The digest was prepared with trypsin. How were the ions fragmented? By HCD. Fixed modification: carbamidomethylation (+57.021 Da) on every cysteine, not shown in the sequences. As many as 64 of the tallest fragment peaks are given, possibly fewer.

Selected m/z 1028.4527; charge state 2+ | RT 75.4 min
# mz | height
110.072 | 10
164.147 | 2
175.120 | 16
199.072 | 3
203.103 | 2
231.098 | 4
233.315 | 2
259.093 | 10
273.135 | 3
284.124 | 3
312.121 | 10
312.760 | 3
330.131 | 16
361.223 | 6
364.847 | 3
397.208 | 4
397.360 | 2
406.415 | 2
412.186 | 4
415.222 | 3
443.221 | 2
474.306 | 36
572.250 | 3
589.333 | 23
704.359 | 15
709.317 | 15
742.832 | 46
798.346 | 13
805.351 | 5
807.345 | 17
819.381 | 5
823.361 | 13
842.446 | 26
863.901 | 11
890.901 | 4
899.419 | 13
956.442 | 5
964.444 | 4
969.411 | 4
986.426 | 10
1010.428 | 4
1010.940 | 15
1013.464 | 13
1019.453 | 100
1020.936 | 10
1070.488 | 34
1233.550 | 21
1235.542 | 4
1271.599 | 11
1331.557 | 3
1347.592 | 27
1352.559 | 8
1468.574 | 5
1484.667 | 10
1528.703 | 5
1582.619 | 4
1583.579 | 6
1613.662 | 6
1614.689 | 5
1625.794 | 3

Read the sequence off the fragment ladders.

Precursor (2+) at m/z 1028.4527: neutral mass 2054.891 Da.

The y series goes from the C-terminus, and its starting value is water plus a proton (19.018):
y1 175.120: +156.102 = R
y3 361.223: +186.103 = perhaps S + V (order unknown)
y4 474.306: +113.083 = L/I
y5 589.333: +115.027 = D
y6 704.359: +115.026 = D
y7 819.381: +115.022 = D
y8 956.442: +137.061 = H
y9 1013.464: +57.022 = G
y10 1070.488: +57.024 = G
y11 1233.550: +163.062 = Y
y12 1347.592: +114.042 = N
y13 1484.667: +137.075 = H
What is left from the last y ion to MH+: 571.23 = a gap, not read here

b ladder (N-terminus first), start = proton (1.007):
b2 259.093: +258.086 = perhaps E + E
b3 330.131: +71.038 = A
b4 443.221: +113.090 = L/I
b5 572.250: +129.029 = E
b6 709.317: +137.067 = H
b7 823.361: +114.044 = N
b8 986.426: +163.065 = Y
b? 1352.559: +366.133 = a gap, not read here
b? 1582.619: +230.060 = perhaps D + D

Result: [gap 258.086]ALEHNYGGHDDDL[gap 186.103]R, incomplete where a mass is shown. Each L may be isoleucine.

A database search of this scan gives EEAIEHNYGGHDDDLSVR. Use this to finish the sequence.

The gap of 258.086 is EE, calculated 258.085.
The gap of 186.103 is SV, calculated 186.100.
The whole peptide comes to 2054.893 Da, against 2054.891 measured.

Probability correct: 0.99
Annotation:
ion	m/z
precursor-H2O^2	1019.453
y13^2	742.832
y4	474.306
y10	1070.488
y12	1347.592
y5	589.333
y11	1233.550
y14^2	807.345
b3	330.131
y1	175.120
y6	704.359
b6	709.317
b7	823.361
y9	1013.464
y16^2	899.419
y14-H2O^2	798.346
y15^2	863.901
b3-H2O	312.121
imm H	110.072
b2	259.093
y13	1484.667
b8	986.426
b12	1352.559
y3	361.223
b7-H2O	805.351
y8	956.442
y7	819.381
b8-NH3	969.411
y16-NH3^2	890.901
b14	1582.619
a2	231.098
b5	572.250
a4	415.222
b4	443.221